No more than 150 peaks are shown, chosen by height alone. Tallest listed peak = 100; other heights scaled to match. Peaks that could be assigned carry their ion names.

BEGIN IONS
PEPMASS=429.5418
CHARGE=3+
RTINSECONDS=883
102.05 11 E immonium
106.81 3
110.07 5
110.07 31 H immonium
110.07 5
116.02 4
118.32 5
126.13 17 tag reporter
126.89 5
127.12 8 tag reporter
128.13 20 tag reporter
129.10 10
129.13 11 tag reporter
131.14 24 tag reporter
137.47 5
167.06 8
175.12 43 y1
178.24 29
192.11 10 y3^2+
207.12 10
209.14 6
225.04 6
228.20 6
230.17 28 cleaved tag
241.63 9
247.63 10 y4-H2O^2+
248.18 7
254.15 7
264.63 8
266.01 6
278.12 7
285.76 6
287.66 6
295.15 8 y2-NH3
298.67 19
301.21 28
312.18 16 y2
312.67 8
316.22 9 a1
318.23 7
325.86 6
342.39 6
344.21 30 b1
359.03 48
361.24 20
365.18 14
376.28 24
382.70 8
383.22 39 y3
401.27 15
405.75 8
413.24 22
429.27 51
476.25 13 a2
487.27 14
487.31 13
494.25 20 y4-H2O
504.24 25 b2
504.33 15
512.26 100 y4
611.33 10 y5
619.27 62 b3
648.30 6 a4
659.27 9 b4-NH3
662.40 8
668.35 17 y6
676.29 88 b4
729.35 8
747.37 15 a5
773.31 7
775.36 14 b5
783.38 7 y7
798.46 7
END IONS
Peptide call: [+229.1629]-NC[+57.0215]DGVEAHR (0.99)
Modifications: a TMT 6/10/11-plex tag on the N-terminus and carbamidomethylation on C2; Molecular formula: C48[13C]4H84N17[15N]O18S; Calculated monoisotopic mass: 1285.6036 Da; Intensity explained: 57%; Cleavages seen: 8 of 8; Source protein: Pregnancy zone protein-like (PZP, A0ABI7YCX2); Location: 1360-1368; Order not fixed by the main ion series: none

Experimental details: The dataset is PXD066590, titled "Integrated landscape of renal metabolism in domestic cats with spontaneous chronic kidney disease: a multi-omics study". This one is from Felis catus. Experimental condition: material: kidney medulla. Digestion protease: trypsin. Mass spectrometer used: Orbitrap Fusion Lumos.